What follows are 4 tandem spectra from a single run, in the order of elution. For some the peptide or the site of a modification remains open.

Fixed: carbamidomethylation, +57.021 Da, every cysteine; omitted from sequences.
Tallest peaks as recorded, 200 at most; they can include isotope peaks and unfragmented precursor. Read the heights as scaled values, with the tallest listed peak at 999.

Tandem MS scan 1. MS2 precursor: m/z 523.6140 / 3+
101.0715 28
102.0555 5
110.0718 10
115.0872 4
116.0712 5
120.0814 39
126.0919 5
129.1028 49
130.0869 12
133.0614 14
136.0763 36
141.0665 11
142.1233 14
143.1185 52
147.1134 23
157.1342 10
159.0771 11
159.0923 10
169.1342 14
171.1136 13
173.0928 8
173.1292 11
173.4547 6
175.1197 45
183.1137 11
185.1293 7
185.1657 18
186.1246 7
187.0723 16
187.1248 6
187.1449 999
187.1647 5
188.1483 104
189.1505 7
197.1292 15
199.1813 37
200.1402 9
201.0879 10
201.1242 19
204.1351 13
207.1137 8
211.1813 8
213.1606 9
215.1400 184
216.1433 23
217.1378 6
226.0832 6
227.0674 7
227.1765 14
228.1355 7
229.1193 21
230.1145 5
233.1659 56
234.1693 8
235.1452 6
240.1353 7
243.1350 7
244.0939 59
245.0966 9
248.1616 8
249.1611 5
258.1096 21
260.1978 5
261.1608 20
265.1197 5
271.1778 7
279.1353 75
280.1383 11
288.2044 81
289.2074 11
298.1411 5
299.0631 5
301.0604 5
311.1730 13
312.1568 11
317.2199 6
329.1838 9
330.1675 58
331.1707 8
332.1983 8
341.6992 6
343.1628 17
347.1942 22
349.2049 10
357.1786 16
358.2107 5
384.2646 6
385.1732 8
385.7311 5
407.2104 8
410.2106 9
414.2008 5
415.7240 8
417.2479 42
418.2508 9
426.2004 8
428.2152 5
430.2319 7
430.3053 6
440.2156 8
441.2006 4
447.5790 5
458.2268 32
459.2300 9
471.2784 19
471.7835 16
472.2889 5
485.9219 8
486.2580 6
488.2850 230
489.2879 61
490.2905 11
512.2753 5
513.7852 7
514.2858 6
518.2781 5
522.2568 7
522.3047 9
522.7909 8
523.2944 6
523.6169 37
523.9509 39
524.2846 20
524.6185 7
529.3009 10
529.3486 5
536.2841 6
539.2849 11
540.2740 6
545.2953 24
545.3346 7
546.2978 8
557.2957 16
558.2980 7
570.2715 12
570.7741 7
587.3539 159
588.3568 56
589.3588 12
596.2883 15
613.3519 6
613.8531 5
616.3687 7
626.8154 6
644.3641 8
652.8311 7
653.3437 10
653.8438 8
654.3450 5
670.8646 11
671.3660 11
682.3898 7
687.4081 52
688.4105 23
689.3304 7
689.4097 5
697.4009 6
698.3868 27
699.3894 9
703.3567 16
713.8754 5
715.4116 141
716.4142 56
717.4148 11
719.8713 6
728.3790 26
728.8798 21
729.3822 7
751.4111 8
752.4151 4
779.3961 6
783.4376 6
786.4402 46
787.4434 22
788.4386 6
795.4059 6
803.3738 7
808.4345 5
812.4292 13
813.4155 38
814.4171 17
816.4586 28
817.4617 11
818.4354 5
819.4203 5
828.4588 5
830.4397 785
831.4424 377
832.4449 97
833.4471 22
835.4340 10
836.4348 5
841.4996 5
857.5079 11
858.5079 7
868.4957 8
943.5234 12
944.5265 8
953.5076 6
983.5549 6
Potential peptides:
#1 LDDNKSITHDILGK (confidence 0.90)
Mods: none
Theoretical neutral mass: 1567.8206 Da
Observed mass: 1567.820 Da
Ion assignments: y1 (147.1134) | y2 (204.1351) | y3 (317.2199) | y4 (430.3053) | y5 (545.3346) | y6 (682.3898) | y6++ (341.6992) | y7 (783.4376) | y9 (983.5549) | y11++ (613.3519) | y12++ (670.8646) | y12+++ (447.5790) | y13++ (728.3790) | y13+++ (485.9219) | b2 (229.1193) | b10++ (570.2715) | b11++ (626.8154) | y1-H2O (129.1028) | y1-NH3 (130.0869) | y2-H2O (186.1246) | y13-NH3++ (719.8713) | b13-NH3++ (703.3567) | a2 (201.1242) | p+++ (523.6169) | immonium H (110.0718) | y13+++ iso1 (486.2580) | p+++ iso1 (523.9509) | p+++ iso2 (524.2846) | p+++ iso3 (524.6185) | b10++ iso1 (570.7741) | y11++ iso1 (613.8531) | y12++ iso1 (671.3660) | y13++ iso1 (728.8798) | y13++ iso2 (729.3822)

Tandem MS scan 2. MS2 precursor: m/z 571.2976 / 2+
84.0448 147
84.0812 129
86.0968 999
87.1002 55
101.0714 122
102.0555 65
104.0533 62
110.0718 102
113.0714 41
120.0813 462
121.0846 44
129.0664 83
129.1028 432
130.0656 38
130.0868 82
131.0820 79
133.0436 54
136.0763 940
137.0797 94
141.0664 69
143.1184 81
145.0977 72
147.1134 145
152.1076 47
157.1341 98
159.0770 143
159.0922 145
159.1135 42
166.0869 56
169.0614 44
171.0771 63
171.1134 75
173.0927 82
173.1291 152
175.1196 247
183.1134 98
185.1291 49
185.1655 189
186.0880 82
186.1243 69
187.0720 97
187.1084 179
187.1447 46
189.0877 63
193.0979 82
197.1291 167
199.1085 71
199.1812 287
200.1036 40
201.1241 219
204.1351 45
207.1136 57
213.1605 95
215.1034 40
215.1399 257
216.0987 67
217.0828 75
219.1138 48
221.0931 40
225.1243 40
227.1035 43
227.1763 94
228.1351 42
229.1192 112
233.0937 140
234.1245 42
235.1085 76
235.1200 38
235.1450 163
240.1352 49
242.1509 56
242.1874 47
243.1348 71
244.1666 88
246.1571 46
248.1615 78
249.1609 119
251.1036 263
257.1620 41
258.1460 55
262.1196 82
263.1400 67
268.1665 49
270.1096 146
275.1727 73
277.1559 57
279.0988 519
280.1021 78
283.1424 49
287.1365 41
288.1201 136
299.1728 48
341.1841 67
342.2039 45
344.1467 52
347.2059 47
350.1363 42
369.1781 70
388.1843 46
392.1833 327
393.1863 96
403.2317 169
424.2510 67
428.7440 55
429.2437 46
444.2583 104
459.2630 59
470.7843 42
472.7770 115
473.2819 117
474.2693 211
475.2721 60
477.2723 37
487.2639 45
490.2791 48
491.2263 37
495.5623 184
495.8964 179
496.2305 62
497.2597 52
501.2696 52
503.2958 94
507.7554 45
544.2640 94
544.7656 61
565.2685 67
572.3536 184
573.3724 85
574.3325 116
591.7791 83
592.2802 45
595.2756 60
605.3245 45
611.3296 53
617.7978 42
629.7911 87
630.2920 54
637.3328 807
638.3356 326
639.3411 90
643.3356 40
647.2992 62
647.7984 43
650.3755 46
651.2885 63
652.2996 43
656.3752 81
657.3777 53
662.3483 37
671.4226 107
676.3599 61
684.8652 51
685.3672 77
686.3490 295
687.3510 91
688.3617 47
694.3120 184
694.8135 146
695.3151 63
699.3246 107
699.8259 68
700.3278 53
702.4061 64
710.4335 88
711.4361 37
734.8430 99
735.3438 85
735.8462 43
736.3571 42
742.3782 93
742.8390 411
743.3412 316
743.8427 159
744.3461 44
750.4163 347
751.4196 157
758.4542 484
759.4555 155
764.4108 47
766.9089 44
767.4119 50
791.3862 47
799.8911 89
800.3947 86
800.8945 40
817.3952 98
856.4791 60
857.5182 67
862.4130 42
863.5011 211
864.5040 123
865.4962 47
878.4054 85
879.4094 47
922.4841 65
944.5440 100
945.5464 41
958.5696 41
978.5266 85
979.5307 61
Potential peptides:
#1 YDLIYAGAQK (confidence 0.75)
#2 YDIIYAGAQK (confidence 0.20)
Observed mass: 1140.581 Da
Ion assignments for the first candidate: y1 (147.1134) | y2 (275.1727) | y4 (403.2317) | y5 (474.2693) | y6 (637.3328) | y7 (750.4163) | y8 (863.5011) | y9 (978.5266) | b2 (279.0988) | b3 (392.1833) | y1-H2O (129.1028) | y1-NH3 (130.0868) | y2-H2O (257.1620) | y2-NH3 (258.1460) | a2 (251.1036) | int. AGA (200.1036) | int. DLI (342.2039) | immonium Q-NH3 (84.0448) | immonium K-NH3 (84.0812) | immonium L/I (86.0968) | immonium Q (101.0714) | immonium Y (136.0763) | immonium L/I iso1 (87.1002) | immonium Y iso1 (137.0797) | b2 iso1 (280.1021) | b3 iso1 (393.1863) | y5 iso1 (475.2721) | y6 iso1 (638.3356) | y6 iso2 (639.3411) | y7 iso1 (751.4196) | y8 iso1 (864.5040) | y9 iso1 (979.5307)

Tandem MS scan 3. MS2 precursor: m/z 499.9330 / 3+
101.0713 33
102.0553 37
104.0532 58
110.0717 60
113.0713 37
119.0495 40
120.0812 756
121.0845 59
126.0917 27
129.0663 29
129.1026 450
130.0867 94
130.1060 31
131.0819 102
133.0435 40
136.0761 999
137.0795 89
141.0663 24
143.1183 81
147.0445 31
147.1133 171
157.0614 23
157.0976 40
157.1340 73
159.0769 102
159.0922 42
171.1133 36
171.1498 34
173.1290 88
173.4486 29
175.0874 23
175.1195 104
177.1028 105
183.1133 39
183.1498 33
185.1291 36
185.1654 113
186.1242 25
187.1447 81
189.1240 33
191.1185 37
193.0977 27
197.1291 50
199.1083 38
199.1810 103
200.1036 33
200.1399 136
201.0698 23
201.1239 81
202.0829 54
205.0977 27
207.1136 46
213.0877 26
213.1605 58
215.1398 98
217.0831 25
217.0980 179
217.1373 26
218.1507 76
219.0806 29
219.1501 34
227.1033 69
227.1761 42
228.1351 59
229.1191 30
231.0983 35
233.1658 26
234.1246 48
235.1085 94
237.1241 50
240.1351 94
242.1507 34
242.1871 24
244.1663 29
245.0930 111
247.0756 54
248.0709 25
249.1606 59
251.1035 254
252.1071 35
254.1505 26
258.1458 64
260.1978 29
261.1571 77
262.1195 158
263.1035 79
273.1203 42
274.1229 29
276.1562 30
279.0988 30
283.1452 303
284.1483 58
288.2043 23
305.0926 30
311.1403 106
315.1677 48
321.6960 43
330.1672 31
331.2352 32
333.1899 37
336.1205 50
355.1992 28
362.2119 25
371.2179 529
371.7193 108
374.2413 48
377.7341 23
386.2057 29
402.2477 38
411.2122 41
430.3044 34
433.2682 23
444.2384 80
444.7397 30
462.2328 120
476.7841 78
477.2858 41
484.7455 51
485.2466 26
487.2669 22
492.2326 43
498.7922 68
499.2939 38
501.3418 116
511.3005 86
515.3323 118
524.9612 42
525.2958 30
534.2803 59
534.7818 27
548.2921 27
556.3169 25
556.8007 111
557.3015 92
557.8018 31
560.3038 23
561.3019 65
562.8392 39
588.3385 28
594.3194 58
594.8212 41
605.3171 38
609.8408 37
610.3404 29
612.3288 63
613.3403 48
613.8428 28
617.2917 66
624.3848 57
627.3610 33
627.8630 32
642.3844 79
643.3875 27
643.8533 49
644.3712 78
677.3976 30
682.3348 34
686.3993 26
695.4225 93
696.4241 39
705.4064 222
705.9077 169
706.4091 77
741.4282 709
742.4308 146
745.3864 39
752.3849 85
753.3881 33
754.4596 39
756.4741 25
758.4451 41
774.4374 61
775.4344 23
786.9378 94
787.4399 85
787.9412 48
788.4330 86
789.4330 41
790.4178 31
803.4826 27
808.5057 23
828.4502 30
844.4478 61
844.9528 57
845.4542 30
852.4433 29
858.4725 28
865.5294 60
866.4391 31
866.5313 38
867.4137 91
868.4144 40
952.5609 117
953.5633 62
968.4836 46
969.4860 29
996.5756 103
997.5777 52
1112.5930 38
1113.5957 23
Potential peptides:
#1 ASNLCSGLALHINK (confidence 0.90)
Mods: only the fixed ones
Theoretical neutral mass: 1496.7769 Da
Observed mass: 1496.777 Da
Ion assignments: y1 (147.1133) | y2 (261.1571) | y2++ (131.0819) | y3 (374.2413) | y4 (511.3005) | y5 (624.3848) | y6 (695.4225) | y7 (808.5057) | y8 (865.5294) | y8++ (433.2682) | y9 (952.5609) | y9++ (476.7841) | y10 (1112.5930) | y10++ (556.8007) | y11++ (613.3403) | b2 (159.0769) | b3 (273.1203) | b4 (386.2057) | y1-H2O (129.1026) | y1-NH3 (130.0867) | y10-NH3++ (548.2921) | b2-H2O (141.0663) | immonium H (110.0717) | immonium C(cam) (133.0435) | y1-H2O iso1 (130.1060) | y9++ iso1 (477.2858) | y10++ iso1 (557.3015) | y10++ iso2 (557.8018) | y11++ iso1 (613.8428) | y6 iso1 (696.4241) | y8 iso1 (866.5313) | y9 iso1 (953.5633) | y10 iso1 (1113.5957)

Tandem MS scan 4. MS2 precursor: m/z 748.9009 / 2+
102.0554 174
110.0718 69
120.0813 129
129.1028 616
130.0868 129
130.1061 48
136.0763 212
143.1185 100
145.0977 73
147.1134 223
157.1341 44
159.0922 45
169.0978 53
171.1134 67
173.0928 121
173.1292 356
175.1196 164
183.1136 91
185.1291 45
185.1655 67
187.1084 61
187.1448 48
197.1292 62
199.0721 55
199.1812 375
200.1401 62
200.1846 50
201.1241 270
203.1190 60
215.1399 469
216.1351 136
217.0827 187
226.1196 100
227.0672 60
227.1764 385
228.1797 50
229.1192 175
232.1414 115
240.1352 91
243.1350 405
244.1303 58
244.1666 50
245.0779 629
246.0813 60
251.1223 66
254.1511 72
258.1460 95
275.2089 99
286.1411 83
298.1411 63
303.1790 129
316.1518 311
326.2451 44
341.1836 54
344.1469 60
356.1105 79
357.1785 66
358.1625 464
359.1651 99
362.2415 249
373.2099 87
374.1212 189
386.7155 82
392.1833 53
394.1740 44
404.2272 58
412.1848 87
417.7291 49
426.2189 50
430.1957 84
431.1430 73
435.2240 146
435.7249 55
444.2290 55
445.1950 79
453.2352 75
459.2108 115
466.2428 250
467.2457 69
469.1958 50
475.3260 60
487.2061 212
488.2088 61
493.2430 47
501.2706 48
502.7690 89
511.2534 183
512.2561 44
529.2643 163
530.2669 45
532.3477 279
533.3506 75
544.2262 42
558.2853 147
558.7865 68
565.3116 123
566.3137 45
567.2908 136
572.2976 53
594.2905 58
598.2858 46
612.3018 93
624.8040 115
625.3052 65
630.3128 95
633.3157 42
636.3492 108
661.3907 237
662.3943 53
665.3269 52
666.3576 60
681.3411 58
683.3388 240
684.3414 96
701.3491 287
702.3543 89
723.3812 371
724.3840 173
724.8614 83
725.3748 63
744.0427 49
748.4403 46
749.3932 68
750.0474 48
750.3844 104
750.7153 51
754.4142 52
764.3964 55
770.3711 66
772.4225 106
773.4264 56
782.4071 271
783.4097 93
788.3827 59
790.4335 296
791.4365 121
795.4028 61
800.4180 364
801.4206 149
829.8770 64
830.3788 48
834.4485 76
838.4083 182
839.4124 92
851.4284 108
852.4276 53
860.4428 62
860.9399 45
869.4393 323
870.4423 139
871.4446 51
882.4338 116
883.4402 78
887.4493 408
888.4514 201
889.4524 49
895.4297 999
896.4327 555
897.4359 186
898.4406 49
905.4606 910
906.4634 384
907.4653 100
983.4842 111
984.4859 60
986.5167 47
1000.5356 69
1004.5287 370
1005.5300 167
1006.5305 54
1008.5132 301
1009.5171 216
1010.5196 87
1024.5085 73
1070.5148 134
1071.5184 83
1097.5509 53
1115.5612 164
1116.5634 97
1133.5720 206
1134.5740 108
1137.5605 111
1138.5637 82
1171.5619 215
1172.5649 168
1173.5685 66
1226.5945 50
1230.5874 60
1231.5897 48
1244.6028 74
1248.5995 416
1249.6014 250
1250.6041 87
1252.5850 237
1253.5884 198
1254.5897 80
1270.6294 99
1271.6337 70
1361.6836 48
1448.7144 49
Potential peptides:
#1 LLVTSTSEVYGTAR (confidence 0.90)
Mods: none
Theoretical neutral mass: 1495.7882 Da
Observed mass: 1495.787 Da
Ion assignments: y1 (175.1196) | y4 (404.2272) | y5 (567.2908) | y6 (666.3576) | y7 (795.4028) | y8 (882.4338) | y9 (983.4842) | y10 (1070.5148) | y11 (1171.5619) | y12 (1270.6294) | b2 (227.1764) | b3 (326.2451) | a2 (199.1812) | immonium E (102.0554) | immonium Y (136.0763) | a2 iso1 (200.1846) | b2 iso1 (228.1797) | y8 iso1 (883.4402) | y9 iso1 (984.4859) | y10 iso1 (1071.5184) | y11 iso1 (1172.5649) | y11 iso2 (1173.5685) | y12 iso1 (1271.6337)

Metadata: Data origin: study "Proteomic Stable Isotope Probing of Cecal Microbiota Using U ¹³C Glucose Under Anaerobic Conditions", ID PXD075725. Sample conditions: organism: mouse cecal microbiota; treatment: 100% U-13C glucose labelling; medium: deoxygenated M9 medium with 0.3 g/L sodium thioglycolate; setting: anaerobic incubation. The peptides come from proteins digested with trypsin. Recorded with HCD fragmentation (instrument: Orbitrap Fusion Lumos).